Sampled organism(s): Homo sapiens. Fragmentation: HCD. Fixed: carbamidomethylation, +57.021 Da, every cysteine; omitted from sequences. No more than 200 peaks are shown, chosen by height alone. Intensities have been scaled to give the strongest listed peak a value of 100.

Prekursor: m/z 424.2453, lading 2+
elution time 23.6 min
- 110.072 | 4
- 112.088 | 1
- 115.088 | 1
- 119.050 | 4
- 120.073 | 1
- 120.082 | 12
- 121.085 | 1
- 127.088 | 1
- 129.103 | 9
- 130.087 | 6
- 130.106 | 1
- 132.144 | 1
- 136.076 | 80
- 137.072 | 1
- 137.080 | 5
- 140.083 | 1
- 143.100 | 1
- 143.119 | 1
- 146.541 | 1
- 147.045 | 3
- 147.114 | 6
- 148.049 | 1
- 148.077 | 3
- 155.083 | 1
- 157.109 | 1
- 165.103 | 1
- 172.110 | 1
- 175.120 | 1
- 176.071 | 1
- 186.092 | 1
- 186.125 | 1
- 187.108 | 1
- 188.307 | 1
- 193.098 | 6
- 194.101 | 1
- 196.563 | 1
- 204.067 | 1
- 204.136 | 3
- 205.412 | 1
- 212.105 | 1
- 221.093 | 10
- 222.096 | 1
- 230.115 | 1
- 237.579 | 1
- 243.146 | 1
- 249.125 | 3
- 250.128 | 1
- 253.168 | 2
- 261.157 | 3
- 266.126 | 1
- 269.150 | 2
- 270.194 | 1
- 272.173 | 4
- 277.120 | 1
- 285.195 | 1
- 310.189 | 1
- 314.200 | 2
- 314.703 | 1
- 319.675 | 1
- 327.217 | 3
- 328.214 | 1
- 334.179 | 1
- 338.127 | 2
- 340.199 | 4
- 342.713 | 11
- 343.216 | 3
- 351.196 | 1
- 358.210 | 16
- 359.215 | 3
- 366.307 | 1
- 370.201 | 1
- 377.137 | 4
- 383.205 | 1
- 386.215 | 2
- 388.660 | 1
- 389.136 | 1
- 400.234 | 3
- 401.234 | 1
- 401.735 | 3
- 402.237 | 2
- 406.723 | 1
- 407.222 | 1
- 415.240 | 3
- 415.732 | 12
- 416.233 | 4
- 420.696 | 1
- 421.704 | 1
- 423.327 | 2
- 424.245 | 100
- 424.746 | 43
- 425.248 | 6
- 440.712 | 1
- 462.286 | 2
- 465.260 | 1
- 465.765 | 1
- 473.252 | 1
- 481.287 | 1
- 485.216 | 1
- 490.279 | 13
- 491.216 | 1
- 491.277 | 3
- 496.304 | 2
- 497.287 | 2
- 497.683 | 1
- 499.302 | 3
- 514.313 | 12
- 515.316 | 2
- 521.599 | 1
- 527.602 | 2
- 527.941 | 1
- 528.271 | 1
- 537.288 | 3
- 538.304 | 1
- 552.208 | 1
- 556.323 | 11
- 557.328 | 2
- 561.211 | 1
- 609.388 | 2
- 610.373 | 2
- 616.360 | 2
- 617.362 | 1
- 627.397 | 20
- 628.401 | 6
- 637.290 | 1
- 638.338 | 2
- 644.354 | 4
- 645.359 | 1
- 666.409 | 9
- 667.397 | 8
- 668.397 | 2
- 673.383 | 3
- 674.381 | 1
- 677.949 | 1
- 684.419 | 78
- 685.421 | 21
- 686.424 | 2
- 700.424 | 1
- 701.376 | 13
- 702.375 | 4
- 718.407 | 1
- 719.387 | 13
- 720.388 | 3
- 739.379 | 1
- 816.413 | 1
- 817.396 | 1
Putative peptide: YGLRPGGK [99%]
Error: +5.7 ppm | Backbone bonds with an ion: 7 of 7 | Order not fixed by the main ion series: none
Peak identities: 112.088: imm(R-17) | 127.088: internal PG-28 | 129.103: y1-18 | 130.087: y1-17 | 130.106: y1-18 iso1 | 136.076: imm(Y) | 137.080: imm(Y) iso1 | 147.114: y1 | 155.083: internal PG | 186.125: y2-18 | 187.108: y2-17 | 193.098: a2 | 194.101: a2 iso1 | 204.136: y2 | 212.105: internal PGG | 221.093: b2 | 222.096: b2 iso1 | 243.146: y3-18 | 261.157: y3 | 270.194: internal LR | 314.200: y6(2+) | 314.703: y6(2+) iso1 | 327.217: internal GLR | 334.179: b3 | 340.199: y4-18 | 342.713: y7(2+) | 343.216: y7(2+) iso1 | 351.196: b7(2+) | 358.210: y4 | 359.215: y4 iso1 | 415.240: parent-18(2+) | 415.732: parent-17(2+) | 416.233: parent-17(2+) iso1 | 424.245: parent(2+) | 424.746: parent(2+) iso1 | 425.248: parent(2+) iso2 | 462.286: a4 | 473.252: b4-17 | 490.279: b4 | 497.287: y5-17 | 514.313: y5 | 515.316: y5 iso1 | 610.373: y6-17 | 616.360: a6 | 617.362: a6 iso1 | 627.397: y6 | 628.401: y6 iso1 | 644.354: b6 | 645.359: b6 iso1 | 667.397: y7-17 | 668.397: y7-17 iso1 | 673.383: a7 | 674.381: a7 iso1 | 684.419: y7 | 685.421: y7 iso1 | 686.424: y7 iso2 | 701.376: b7 | 702.375: b7 iso1